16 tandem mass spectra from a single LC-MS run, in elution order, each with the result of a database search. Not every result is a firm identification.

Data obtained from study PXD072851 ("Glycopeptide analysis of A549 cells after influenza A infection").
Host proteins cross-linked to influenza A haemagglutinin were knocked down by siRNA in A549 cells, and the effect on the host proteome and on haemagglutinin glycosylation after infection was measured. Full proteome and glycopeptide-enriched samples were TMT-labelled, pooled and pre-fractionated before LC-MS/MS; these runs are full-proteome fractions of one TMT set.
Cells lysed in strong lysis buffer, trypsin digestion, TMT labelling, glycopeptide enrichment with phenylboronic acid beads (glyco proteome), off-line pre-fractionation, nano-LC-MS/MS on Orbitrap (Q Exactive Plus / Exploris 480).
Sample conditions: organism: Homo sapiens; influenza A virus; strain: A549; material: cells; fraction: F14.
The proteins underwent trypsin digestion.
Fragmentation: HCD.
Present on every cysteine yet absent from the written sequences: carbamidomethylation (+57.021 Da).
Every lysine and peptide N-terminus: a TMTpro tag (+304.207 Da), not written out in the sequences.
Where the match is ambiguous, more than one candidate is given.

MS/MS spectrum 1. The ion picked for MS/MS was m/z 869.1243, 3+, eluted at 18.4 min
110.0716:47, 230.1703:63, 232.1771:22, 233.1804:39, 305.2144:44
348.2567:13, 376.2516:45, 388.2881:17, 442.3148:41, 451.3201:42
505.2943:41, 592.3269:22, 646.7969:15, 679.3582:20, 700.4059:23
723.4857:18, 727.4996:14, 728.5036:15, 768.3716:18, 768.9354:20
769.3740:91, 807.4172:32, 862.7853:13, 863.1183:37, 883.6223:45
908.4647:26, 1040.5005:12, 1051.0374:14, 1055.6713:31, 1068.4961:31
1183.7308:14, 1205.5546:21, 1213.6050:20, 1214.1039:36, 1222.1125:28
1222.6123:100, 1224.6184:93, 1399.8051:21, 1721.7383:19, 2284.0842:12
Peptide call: AESSQTCHSEQGDKK as its M+1 isotope (confidence 99%)
Bond coverage: 13 of 14
Marked peaks:
110.0716,imm H
305.2144,whole tag
348.2567,a1
376.2516,b1
442.3148,y2++
451.3201,y1
505.2943,b2
592.3269,b3
646.7969,b9++
679.3582,b4
700.4059,y7++
768.9354,y8++
807.4172,b5
862.7853,precursor-H2O+++
863.1183,precursor-NH3+++
883.6223,y2
908.4647,b6
1040.5005,a7
1055.6713,y4
1068.4961,b7
1183.7308,y5
1205.5546,b8
1399.8051,y7
1721.7383,b13

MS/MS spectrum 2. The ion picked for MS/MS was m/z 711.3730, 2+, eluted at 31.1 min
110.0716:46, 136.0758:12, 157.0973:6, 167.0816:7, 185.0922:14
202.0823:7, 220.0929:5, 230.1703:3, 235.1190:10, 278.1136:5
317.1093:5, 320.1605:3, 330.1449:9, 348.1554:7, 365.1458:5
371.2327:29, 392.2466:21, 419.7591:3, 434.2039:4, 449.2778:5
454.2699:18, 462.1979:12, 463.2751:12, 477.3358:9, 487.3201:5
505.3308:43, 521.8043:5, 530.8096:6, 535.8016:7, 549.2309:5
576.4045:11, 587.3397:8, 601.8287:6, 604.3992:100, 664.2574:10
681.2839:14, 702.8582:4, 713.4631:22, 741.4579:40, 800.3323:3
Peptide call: SIVHPSYNSN (confidence 99%)
Bond coverage: 7 of 9
Termini: one end was not made by the enzyme
Marked peaks:
110.0716,imm H
136.0758,imm Y
157.0973,int(PS-CO)
167.0816,int(PS-H2O)
185.0922,int(PS)
202.0823,y2-H2O
220.0929,y2
235.1190,int(HP)
278.1136,int(YN)
317.1093,y3-NH3
330.1449,int(PSY-H2O)
348.1554,int(PSY)
365.1458,int(SYN)
392.2466,b1
419.7591,b5++
454.2699,b6-H2O++
462.1979,int(PSYN)
463.2751,b6++
477.3358,a2
487.3201,b2-H2O
505.3308,b2
535.8016,b7-H2O++
549.2309,int(PSYNS)
576.4045,a3
601.8287,b8++
604.3992,b3
664.2574,y6-NH3
681.2839,y6
702.8582,precursor-NH3++
713.4631,a4
741.4579,b4
800.3323,y7-H2O

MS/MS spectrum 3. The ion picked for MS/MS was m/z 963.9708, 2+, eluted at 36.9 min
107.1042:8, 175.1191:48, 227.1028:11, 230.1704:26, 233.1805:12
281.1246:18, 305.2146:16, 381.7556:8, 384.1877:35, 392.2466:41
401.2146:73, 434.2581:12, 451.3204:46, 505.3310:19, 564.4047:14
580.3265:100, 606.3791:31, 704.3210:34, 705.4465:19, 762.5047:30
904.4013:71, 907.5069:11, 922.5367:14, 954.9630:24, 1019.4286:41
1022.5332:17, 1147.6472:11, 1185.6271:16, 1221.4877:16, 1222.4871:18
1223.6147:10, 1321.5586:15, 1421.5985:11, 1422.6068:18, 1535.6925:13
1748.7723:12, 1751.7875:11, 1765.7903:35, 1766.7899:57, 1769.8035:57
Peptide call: SLTVSDDAESSEPER as its M+1 isotope (confidence 99%)
Bond coverage: 9 of 14
Marked peaks:
175.1191,y1
227.1028,int(EP)
305.2146,whole tag
384.1877,y3-NH3
392.2466,b1
401.2146,y3
505.3310,b2
606.3791,b3
704.3210,y6
705.4465,b4
904.4013,y8
907.5069,b6
954.9630,precursor-NH3++
1019.4286,y9
1022.5332,b7
1221.4877,y11
1222.4871,y11 13C
1421.5985,y13
1422.6068,y13 13C

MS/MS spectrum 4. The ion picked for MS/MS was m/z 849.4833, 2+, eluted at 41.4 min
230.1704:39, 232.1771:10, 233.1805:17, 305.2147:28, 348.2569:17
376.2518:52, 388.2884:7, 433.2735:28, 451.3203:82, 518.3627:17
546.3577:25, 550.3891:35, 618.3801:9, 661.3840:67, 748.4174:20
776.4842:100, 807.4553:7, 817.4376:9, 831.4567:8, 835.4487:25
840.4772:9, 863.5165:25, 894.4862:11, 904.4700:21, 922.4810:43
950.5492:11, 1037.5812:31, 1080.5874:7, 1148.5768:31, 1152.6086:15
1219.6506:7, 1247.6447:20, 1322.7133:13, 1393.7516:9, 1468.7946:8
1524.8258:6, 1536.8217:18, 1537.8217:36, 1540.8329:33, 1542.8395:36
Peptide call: AGIDSSSPEVK (confidence 99%)
Bond coverage: 9 of 10
Termini: one end was not made by the enzyme
Marked peaks:
305.2147,whole tag
348.2569,a1
376.2518,b1
433.2735,b2
451.3203,y1
518.3627,a3
546.3577,b3
550.3891,y2
661.3840,b4
748.4174,b5
776.4842,y4
807.4553,a6
817.4376,b6-H2O
835.4487,b6
840.4772,precursor-H2O++
863.5165,y5
894.4862,a7
904.4700,b7-H2O
922.4810,b7
950.5492,y6
1037.5812,y7
1148.5768,b9
1152.6086,y8
1219.6506,a10
1247.6447,b10
1322.7133,y10

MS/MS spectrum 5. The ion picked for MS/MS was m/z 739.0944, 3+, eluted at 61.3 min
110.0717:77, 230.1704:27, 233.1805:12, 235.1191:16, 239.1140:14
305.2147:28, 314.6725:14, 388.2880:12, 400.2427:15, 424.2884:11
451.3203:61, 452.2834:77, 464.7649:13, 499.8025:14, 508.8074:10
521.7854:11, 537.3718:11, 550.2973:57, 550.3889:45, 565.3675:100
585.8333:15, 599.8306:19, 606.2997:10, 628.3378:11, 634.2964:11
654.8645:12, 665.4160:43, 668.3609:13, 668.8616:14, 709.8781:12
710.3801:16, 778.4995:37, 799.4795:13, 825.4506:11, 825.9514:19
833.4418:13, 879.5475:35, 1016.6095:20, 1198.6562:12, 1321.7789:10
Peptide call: FIPHENGVHTIDVK as its M+1 isotope (confidence 99%)
Bond coverage: 12 of 13
Marked peaks:
110.0717,imm H
235.1191,int(PH)
239.1140,int(HT)
305.2147,whole tag
400.2427,b4++
424.2884,a1
451.3203,y1
452.2834,b1
464.7649,b5++
499.8025,y6-H2O++
508.8074,y6++
521.7854,b6++
537.3718,a2
550.2973,b7++
550.3889,y2
565.3675,b2
599.8306,b8++
634.2964,int(PHENGV)
665.4160,y3
668.3609,b9++
668.8616,b9++ 13C
709.8781,b10-H2O++
710.3801,b10-H2O++ 13C
778.4995,y4
799.4795,b4
825.4506,y12++
825.9514,y12++ 13C
879.5475,y5
1016.6095,y6
1198.6562,b8

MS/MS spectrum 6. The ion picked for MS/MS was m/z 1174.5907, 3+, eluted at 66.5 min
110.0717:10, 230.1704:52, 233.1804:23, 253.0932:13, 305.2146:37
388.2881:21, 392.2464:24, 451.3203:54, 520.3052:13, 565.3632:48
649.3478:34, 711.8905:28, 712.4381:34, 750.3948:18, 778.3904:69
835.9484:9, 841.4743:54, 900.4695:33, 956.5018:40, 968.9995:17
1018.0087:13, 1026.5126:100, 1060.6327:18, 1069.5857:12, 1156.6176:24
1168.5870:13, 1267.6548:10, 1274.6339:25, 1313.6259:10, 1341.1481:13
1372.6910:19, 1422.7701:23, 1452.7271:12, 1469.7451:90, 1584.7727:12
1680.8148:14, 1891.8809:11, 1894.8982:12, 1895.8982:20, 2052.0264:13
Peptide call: SQEEPKDTFEHDPSESIDEFNK as its M+1 isotope (confidence 99%)
Bond coverage: 17 of 21
Marked peaks:
110.0717,imm H
253.0932,int(HD)
305.2146,whole tag
392.2464,b1
451.3203,y1
520.3052,b2
565.3632,y2
649.3478,b3
711.8905,b7++
712.4381,y3
750.3948,a4
778.3904,b4
835.9484,b9++
841.4743,y4
900.4695,b10++
956.5018,y5
968.9995,b11++
1018.0087,b12-NH3++
1026.5126,b12++
1069.5857,y6
1156.6176,y7
1168.5870,precursor-NH3+++
1267.6548,y8-H2O
1372.6910,y9
1422.7701,b7
1452.7271,y10-NH3
1469.7451,y10
1584.7727,y11
2052.0264,b12

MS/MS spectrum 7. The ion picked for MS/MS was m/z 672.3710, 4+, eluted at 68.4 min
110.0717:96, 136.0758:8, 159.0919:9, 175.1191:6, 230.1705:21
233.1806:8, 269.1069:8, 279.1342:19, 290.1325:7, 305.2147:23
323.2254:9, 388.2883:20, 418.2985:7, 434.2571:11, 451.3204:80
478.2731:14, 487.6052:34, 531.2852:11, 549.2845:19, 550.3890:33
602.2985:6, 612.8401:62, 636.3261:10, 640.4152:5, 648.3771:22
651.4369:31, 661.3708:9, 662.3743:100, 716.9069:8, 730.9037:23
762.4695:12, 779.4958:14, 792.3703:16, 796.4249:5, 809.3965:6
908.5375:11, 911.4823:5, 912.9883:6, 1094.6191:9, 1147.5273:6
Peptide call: EDQDKVHMWEQTVK as its M+1 isotope (confidence 99%)
Bond coverage: 12 of 13
Marked peaks:
110.0717,imm H
159.0919,imm W
269.1069,int(HM)
305.2147,whole tag
434.2571,b1
451.3204,y1
487.6052,b7+++
531.2852,b8+++
549.2845,b2
550.3890,y2
612.8401,b5++
636.3261,b10+++
651.4369,y3
662.3743,b6++
730.9037,b7++
762.4695,y4-NH3
779.4958,y4
792.3703,b4
796.4249,b8++
908.5375,y5
1094.6191,y6

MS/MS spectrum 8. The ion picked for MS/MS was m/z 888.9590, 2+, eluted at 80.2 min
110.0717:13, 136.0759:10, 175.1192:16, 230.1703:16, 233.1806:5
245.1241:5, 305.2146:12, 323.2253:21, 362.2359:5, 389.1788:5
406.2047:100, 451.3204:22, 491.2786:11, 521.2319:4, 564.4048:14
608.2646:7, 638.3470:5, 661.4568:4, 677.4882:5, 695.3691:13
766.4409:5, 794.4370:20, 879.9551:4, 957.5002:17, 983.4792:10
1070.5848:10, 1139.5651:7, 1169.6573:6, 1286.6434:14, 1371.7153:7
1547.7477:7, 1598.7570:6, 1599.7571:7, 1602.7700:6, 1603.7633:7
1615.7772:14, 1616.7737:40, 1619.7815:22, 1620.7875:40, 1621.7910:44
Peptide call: GEFGVYLVSDGSSR (confidence 99%)
Bond coverage: 11 of 13
Marked peaks:
136.0759,imm Y
175.1192,y1
245.1241,y2-NH3
305.2146,whole tag
362.2359,b1
389.1788,y4-NH3
406.2047,y4
491.2786,b2
521.2319,y5
608.2646,y6
638.3470,b3
695.3691,b4
766.4409,a5
794.4370,b5
879.9551,precursor-H2O++
957.5002,b6
983.4792,y9
1070.5848,b7
1139.5651,y11
1169.6573,b8
1286.6434,y12
1371.7153,b10

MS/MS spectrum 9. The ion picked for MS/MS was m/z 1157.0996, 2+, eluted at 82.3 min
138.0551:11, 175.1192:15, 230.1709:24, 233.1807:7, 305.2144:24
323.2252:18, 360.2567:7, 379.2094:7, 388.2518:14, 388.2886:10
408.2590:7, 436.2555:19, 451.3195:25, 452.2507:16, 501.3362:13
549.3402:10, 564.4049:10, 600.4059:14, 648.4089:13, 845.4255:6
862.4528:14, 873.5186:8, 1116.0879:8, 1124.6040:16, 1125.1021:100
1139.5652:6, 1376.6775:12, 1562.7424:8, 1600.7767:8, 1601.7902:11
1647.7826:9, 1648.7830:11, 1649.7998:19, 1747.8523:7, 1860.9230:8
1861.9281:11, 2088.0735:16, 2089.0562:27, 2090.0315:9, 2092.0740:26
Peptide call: MLVSGQGPVM[Oxidation]ENAQGLGFR as its M+2 isotope (confidence 85%)
Bond coverage: 6 of 18
Marked peaks:
175.1192,y1
305.2144,whole tag
379.2094,y3
408.2590,a1
436.2555,b1
549.3402,b2
648.4089,b3
845.4255,y8-NH3
862.4528,y8

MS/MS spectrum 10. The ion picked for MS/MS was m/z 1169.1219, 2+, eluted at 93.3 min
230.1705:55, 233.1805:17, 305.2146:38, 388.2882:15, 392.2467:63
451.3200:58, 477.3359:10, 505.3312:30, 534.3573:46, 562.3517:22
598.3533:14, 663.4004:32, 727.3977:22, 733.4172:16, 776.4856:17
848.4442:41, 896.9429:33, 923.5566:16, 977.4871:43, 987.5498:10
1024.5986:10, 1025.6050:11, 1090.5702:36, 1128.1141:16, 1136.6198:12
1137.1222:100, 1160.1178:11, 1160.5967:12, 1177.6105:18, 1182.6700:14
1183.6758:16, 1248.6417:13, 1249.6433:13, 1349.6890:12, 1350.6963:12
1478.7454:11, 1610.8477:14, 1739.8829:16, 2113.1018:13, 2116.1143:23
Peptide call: SLGGNDELSATFLEM[Oxidation]K as its M+1 isotope (confidence 99%)
Bond coverage: 13 of 15
Marked peaks:
305.2146,whole tag
392.2467,b1
451.3200,y1
477.3359,a2
505.3312,b2
534.3573,a3
562.3517,b3
598.3533,y2
663.4004,y3-CH4SO
727.3977,y3
733.4172,b5
776.4856,y4-CH4SO
848.4442,b6
923.5566,y5-CH4SO
977.4871,b7
987.5498,y5
1024.5986,y6-CH4SO
1025.6050,y6-CH4SO 13C
1090.5702,b8
1136.6198,precursor-CH4SO++
1137.1222,precursor-CH4SO++ 13C
1177.6105,b9
1182.6700,y8-CH4SO
1183.6758,y8-CH4SO 13C
1248.6417,b10
1249.6433,b10 13C
1349.6890,b11
1350.6963,b11 13C
1478.7454,b12-H2O

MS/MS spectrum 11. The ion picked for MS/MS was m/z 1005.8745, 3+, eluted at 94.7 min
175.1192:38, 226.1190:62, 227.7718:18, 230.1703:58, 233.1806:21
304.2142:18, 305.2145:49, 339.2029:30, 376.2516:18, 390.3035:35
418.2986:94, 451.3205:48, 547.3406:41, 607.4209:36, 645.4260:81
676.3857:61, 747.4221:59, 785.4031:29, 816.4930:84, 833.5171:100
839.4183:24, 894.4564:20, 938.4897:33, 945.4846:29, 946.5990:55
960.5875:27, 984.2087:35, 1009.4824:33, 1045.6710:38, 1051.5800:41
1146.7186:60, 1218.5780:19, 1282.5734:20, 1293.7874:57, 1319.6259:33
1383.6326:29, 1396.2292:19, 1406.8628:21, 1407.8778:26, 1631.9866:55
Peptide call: IEEAM[Oxidation]DGSETPQLFTVLPEKR as its M+1 isotope (confidence 99%)
Bond coverage: 16 of 20
Marked peaks:
175.1192,y1
226.1190,int(PQ)
304.2142,y2++
305.2145,whole tag
339.2029,int(PQL)
390.3035,a1
418.2986,b1
547.3406,b2
607.4209,y2
676.3857,b3
747.4221,b4
816.4930,y11++
833.5171,y4
894.4564,b5
945.4846,b6-CH4SO
946.5990,y5
984.2087,precursor-CH4SO+++
1009.4824,b6
1045.6710,y6
1146.7186,y7
1218.5780,b9-CH4SO
1282.5734,b9
1293.7874,y8
1319.6259,b10-CH4SO
1383.6326,b10
1406.8628,y9
1407.8778,y9 13C
1631.9866,y11

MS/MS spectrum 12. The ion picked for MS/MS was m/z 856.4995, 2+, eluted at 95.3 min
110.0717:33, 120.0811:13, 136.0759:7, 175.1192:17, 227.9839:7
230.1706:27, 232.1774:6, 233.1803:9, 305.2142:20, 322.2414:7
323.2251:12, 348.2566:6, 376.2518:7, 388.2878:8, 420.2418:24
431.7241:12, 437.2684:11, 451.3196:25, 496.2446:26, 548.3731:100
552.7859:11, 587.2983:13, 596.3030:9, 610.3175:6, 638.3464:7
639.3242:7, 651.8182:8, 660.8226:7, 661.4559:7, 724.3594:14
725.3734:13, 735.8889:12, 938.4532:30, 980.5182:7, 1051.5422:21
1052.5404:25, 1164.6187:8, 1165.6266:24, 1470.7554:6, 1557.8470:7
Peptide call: DW[Trp->Kynurenin]NVDLIPK (confidence 90%)
Bond coverage: 7 of 8
Marked peaks:
305.2142,whole tag
420.2418,b1
451.3196,y1
548.3731,y2
610.3175,b2
661.4559,y3
724.3594,b3
938.4532,b5
1051.5422,b6
1052.5404,b6 13C
1164.6187,b7

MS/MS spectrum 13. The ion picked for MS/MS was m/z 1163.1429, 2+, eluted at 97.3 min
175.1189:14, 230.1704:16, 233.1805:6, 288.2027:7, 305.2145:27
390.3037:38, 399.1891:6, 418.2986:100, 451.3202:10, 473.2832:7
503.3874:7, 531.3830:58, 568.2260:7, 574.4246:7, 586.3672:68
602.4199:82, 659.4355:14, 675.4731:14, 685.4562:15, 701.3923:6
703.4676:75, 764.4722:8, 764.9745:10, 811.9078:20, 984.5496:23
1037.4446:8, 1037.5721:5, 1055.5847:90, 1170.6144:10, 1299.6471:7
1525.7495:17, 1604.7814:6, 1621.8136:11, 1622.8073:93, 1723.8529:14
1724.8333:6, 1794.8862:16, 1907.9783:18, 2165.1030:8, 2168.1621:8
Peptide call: ILATPPQ[Deamidated]EDAPSVDIANIR (confidence 85%)
Bond coverage: 14 of 18
Marked peaks:
175.1189,y1
288.2027,y2
305.2145,whole tag
390.3037,a1
399.1891,int(PSVD)
418.2986,b1
473.2832,y4
503.3874,a2
531.3830,b2
568.2260,int(PPQ[Deamidated]ED)
574.4246,a3
586.3672,y5
602.4199,b3
675.4731,a4
685.4562,b4-H2O
701.3923,y6
703.4676,b4
811.9078,y15++
984.5496,y9
1037.5721,y10-H2O
1055.5847,y10
1170.6144,y11
1299.6471,y12
1525.7495,y14
1604.7814,y15-H2O
1622.8073,y15
1723.8529,y16
1794.8862,y17
1907.9783,y18

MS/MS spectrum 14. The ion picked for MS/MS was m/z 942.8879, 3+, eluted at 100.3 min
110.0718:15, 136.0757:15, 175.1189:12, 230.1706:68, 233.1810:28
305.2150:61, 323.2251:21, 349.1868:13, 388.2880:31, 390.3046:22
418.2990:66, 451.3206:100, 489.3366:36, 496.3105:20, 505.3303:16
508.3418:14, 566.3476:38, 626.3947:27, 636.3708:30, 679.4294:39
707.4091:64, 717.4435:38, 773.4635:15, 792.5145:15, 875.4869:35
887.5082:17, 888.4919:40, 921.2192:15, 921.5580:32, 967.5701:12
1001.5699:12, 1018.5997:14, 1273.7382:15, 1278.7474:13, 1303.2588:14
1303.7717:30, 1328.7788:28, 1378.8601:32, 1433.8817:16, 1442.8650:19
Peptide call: IAHFDLKPENIM[Oxidation]LLDK as its M+1 isotope (confidence 99%)
Bond coverage: 12 of 15
Marked peaks:
110.0718,imm H
305.2150,whole tag
390.3046,a1
418.2990,b1
451.3206,y1
489.3366,b2
566.3476,y2
626.3947,b3
679.4294,y3
717.4435,b7++
773.4635,b4
792.5145,y4
887.5082,b10++
888.4919,b5
921.2192,precursor-CH4SO+++
921.5580,precursor-CH4SO+++ 13C
1001.5699,b6
1328.7788,y9-CH4SO
1433.8817,b7

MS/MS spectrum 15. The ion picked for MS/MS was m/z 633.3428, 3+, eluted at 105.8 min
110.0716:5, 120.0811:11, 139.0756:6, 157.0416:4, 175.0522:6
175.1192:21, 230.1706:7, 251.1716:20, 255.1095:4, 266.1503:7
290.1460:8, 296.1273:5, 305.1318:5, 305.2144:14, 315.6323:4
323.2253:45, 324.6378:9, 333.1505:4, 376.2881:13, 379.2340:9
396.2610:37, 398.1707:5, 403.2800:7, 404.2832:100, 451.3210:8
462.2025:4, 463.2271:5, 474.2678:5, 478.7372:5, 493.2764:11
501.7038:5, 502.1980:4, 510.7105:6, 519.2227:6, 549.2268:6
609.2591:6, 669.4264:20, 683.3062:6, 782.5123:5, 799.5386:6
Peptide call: no peptide assigned

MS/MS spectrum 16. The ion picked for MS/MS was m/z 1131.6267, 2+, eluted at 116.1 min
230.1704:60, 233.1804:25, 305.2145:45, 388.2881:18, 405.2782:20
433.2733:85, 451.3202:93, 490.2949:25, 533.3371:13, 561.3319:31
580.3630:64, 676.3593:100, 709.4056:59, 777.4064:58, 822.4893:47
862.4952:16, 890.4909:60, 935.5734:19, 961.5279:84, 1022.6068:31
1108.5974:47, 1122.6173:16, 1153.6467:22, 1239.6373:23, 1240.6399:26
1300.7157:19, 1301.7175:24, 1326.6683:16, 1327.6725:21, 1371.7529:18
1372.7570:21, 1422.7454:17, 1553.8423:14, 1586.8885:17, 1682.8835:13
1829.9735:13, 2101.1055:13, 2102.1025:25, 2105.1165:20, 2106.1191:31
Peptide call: QGADTLAFMSLLEEK as its M+1 isotope (confidence 99%)
Bond coverage: 14 of 14
Marked peaks:
305.2145,whole tag
405.2782,a1
433.2733,b1
451.3202,y1
490.2949,b2
533.3371,a3
561.3319,b3
580.3630,y2
676.3593,b4
709.4056,y3
777.4064,b5
822.4893,y4
862.4952,a6
890.4909,b6
935.5734,y5
961.5279,b7
1022.6068,y6
1108.5974,b8
1122.6173,precursor-NH3++
1153.6467,y7
1239.6373,b9
1240.6399,b9 13C
1300.7157,y8
1301.7175,y8 13C
1326.6683,b10
1327.6725,b10 13C
1371.7529,y9
1372.7570,y9 13C